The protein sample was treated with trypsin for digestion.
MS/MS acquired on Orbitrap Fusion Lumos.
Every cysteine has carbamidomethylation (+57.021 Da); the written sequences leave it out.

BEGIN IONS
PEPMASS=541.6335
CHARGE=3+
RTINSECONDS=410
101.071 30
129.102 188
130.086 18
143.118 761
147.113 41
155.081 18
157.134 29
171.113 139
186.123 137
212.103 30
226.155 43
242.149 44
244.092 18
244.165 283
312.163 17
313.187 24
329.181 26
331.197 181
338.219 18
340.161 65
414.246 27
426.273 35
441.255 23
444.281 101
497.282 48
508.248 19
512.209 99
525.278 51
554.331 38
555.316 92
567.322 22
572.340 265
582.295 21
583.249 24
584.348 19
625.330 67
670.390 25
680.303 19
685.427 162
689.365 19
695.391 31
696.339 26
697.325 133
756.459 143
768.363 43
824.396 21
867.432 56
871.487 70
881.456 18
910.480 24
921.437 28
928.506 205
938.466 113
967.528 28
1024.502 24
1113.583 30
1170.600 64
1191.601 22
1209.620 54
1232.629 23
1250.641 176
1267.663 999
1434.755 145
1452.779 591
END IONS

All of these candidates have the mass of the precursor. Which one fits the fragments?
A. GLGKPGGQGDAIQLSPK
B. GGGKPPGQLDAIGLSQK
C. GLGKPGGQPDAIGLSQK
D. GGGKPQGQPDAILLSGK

Answer: A
Looking at matched b and y ions, we get 17 for A, 1 for B, 9 for C and 3 for D.

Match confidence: confident
Fragment assignments: {"147.113": "y1+", "244.165": "y2+", "331.197": "y3+", "444.281": "y4+", "572.340": "y5+", "685.427": "y6+", "756.459": "y7+", "871.487": "y8+", "928.506": "y9+", "1113.583": "y11+", "1170.600": "y12+", "1267.663": "y13+", "1452.779": "y15+", "171.113": "b2+", "567.322": "b7+", "867.432": "b10+", "938.466": "b11+", "129.102": "y1-H2O+", "130.086": "y1-NH3+", "226.155": "y2-H2O+", "313.187": "y3-H2O+", "426.273": "y4-H2O+", "554.331": "y5-H2O+", "555.316": "y5-NH3+", "1250.641": "y13-NH3+", "625.330": "y13-H2O++", "338.219": "b4-H2O+", "921.437": "b11-NH3+", "143.118": "a2+", "155.081": "int. PG", "186.123": "int. GK", "212.103": "int. PGG", "242.149": "int. IQ", "244.092": "int. GDA", "329.181": "int. QLS", "340.161": "int. PGGQ", "512.209": "int. PGGQGD", "101.071": "Q immonium"}